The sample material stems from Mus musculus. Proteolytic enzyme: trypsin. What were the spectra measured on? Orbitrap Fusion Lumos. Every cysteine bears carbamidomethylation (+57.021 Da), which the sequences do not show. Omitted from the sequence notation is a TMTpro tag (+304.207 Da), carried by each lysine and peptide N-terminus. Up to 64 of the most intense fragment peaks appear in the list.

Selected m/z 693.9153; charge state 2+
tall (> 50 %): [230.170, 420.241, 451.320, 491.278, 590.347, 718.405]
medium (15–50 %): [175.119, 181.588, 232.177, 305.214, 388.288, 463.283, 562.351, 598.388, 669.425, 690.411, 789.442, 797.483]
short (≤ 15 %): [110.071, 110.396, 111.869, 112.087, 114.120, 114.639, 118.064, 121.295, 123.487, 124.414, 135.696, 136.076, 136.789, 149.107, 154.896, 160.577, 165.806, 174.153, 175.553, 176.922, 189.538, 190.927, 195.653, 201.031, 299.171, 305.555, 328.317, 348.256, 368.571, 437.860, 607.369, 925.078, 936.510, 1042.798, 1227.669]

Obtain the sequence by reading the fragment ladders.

The neutral mass of the precursor (m/z 693.9153, 2+) is 1385.816 Da.

y ions, from the C-terminus, starting at water plus a proton (19.018):
y1 451.320: +432.302 = K(+304.21)
y2 598.388: +147.068 = F
y3 669.425: +71.037 = A
y4 797.483: +128.058 = Q
Going from the last y ion to the whole peptide (MH+): 589.34 = a gap (could be E + R, or V + W, after taking off the terminal +304.21, in either order)

b-ion ladder, read starting at the N-terminus, from a single proton (1.007):
b1 420.241: +419.234 = D with the terminal +304.21
b2 491.278: +71.037 = A
b3 590.347: +99.069 = V
b4 718.405: +128.058 = Q
b5 789.442: +71.037 = A
b6 936.510: +147.068 = F
How far from the last b ion to MH+ minus water? 432.30 = K(+304.21)

Peptide match DAVQAFK; calc. mass 1385.816 Da.

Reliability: 0.99
Annotated peaks:
- b1, 420.241
- b2, 491.278
- b3, 590.347
- b4, 718.405
- y1, 451.320
- y2, 598.388
- a3, 562.351
- y3, 669.425
- whole tag, 305.214
- b5, 789.442
- a2, 463.283
- a4, 690.411
- y4, 797.483
- b6, 936.510
- internal AVQ, 299.171